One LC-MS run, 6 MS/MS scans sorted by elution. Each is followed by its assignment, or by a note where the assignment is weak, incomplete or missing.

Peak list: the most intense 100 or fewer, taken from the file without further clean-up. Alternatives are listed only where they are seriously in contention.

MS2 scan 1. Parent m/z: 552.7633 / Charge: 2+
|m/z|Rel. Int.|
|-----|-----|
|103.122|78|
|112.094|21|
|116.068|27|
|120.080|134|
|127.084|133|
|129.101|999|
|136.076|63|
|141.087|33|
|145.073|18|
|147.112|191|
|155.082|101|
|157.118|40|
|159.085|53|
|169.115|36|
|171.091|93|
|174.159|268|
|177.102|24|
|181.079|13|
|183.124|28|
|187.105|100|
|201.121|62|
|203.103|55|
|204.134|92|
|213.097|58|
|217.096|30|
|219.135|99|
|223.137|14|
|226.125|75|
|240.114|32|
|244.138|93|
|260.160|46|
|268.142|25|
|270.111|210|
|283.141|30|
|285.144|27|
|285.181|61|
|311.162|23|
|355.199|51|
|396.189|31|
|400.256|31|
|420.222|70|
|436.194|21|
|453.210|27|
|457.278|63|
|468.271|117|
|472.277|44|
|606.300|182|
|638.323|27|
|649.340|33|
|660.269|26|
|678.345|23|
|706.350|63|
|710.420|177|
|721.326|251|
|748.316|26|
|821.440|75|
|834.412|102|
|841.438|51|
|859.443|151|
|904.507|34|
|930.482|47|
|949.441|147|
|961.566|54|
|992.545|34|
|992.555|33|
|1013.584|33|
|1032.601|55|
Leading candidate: GPDIDWSSAR picked at isotope +1 - very strong
Formula: C47H70N14O17
Fragment annotation: 420.22 = y4+, 606.30 = y5+, 721.33 = y6+, 834.41 = y7+, 949.44 = y8+, 155.08 = b2+, 270.11 = b3+, 127.08 = a2+

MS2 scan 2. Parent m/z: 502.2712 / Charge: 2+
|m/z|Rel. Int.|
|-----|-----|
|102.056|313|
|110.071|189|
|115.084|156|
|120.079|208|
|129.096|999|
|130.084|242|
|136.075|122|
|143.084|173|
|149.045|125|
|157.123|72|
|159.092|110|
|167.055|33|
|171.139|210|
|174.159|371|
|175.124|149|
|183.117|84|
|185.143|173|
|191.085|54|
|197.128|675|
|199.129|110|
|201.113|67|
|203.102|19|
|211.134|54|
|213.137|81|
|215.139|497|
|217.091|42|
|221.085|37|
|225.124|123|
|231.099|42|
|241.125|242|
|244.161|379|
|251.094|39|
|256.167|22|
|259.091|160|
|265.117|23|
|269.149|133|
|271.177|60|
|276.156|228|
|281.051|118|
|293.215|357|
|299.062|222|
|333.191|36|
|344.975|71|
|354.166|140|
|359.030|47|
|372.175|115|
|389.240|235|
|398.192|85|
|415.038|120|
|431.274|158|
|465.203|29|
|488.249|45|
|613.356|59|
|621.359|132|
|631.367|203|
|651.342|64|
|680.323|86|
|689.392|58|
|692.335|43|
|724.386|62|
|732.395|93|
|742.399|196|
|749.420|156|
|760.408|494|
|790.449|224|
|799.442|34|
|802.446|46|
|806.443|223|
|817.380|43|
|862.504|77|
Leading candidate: EIEELLEK picked at isotope +1 - strong
Formula: C44H75N9O17
Fragment annotation: 276.16 = y2+, 389.24 = y3+, 631.37 = y5+, 760.41 = y6+, 372.18 = b3+, 613.36 = y5-H2O+, 742.40 = y6-H2O+, 225.12 = b2-H2O+, 354.17 = b3-H2O+, 102.06 = a1+, 215.14 = a2+

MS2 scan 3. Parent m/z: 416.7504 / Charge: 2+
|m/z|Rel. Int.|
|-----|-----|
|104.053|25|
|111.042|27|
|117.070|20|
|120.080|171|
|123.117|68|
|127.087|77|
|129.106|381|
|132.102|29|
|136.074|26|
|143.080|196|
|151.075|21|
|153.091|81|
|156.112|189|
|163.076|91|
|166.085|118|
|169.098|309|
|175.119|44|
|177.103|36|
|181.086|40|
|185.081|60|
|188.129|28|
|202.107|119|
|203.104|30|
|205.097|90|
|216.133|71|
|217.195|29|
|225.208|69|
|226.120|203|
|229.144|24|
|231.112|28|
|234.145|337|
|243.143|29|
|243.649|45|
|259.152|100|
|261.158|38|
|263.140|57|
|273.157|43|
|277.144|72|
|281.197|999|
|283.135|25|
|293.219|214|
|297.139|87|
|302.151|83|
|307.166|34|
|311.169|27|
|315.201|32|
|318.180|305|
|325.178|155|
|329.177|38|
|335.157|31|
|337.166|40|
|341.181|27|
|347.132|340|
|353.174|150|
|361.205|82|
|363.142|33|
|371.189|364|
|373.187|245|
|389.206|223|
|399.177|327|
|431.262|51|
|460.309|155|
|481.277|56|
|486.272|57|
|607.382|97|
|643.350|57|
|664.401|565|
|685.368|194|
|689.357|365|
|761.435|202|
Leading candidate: [Delta:H(2)C(2)]-AAGFLLSK - strong
Precursor mass error: +1.0 ppm
Fragment annotation: 234.15 = y2+, 460.31 = y4+, 607.38 = y5+, 664.40 = y6+, 169.10 = b2+, 226.12 = b3+, 373.19 = b4+, 486.27 = b5+, 216.13 = y2-H2O+, 318.18 = internal GFL, 120.08 = immonium F

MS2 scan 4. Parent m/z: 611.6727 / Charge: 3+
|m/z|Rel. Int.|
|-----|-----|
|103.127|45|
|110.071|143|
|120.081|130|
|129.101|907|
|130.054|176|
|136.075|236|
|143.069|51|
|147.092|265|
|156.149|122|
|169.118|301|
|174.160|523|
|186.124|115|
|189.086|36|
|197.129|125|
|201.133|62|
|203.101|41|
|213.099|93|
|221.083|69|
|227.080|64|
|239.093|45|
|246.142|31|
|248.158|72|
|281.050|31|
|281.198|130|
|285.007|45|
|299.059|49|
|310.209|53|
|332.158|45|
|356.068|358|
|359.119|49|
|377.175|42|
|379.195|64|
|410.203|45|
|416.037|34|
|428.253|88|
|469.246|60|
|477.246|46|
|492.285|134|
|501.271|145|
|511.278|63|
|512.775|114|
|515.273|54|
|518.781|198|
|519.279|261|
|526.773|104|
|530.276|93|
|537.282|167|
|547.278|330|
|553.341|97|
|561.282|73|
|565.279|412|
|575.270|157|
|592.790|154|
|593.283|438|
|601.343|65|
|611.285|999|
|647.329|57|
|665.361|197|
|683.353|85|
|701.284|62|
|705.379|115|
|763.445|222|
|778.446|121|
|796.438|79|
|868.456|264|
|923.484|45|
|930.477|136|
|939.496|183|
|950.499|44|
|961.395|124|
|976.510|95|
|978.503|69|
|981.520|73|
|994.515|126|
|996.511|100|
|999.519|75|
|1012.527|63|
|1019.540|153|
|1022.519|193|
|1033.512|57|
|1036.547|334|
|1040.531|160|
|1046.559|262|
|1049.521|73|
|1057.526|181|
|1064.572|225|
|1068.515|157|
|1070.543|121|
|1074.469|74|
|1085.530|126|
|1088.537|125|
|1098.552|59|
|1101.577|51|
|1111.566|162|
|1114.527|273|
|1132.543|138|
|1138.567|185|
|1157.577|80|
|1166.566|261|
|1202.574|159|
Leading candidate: ETAGKPVIPAYNVLMTK picked at isotope +1 - moderate
Fragment annotation: 248.16 = y2+, 379.20 = y3+, 492.29 = y4+, 868.46 = y7+, 939.50 = y8+, 1036.55 = y9+, 518.78 = y9++, 129.10 = y1-H2O+, 1019.54 = y9-NH3+, 469.25 = b5-H2O+, 665.36 = b7-H2O+, 778.45 = b8-H2O+, 203.10 = a2+, 136.08 = immonium Y, 519.28 = y9++ M+1

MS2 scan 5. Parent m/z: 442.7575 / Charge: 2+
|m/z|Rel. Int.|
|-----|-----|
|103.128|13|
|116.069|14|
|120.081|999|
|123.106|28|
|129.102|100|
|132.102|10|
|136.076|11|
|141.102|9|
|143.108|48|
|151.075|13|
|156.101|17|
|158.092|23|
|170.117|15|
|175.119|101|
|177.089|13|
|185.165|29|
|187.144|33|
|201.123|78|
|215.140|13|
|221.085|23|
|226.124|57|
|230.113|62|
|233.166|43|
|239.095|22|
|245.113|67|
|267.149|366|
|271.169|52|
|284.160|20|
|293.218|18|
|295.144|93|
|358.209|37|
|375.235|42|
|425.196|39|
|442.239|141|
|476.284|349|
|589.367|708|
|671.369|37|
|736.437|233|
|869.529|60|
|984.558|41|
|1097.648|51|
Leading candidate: FFITSLR picked at isotope +1 - very strong
Formula: C43H66N10O10
Fragment annotation: 175.12 = y1+, 375.24 = y3+, 476.28 = y4+, 589.37 = y5+, 736.44 = y6+, 295.14 = b2+, 158.09 = y1-NH3+, 358.21 = y3-NH3+, 267.15 = a2+, 187.14 = internal IT-CO, 201.12 = internal SL, 215.14 = internal IT, 120.08 = immonium F

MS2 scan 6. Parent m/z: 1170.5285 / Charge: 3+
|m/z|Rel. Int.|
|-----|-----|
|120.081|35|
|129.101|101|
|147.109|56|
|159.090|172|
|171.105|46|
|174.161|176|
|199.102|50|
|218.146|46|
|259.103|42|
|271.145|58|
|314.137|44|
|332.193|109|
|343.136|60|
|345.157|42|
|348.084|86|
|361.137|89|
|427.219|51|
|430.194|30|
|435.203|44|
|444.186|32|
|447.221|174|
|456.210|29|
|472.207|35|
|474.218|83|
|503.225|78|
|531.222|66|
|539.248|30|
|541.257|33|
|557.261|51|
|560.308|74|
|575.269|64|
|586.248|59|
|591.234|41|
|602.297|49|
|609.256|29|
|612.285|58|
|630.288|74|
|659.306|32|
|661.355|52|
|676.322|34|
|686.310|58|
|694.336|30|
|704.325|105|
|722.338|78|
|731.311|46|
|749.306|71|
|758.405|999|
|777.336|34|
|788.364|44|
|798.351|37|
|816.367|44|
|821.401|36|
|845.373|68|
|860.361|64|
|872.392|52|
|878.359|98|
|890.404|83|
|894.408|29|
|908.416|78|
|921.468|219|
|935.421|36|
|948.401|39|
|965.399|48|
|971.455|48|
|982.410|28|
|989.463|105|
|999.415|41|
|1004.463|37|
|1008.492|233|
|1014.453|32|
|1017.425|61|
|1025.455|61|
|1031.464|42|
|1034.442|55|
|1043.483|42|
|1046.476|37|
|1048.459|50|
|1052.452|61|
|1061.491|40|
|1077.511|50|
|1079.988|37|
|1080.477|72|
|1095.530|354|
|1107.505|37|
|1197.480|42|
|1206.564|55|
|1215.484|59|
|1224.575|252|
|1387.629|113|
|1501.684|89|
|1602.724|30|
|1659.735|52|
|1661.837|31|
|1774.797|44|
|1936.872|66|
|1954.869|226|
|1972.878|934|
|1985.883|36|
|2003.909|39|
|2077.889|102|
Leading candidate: none found

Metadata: Digestion enzyme: trypsin.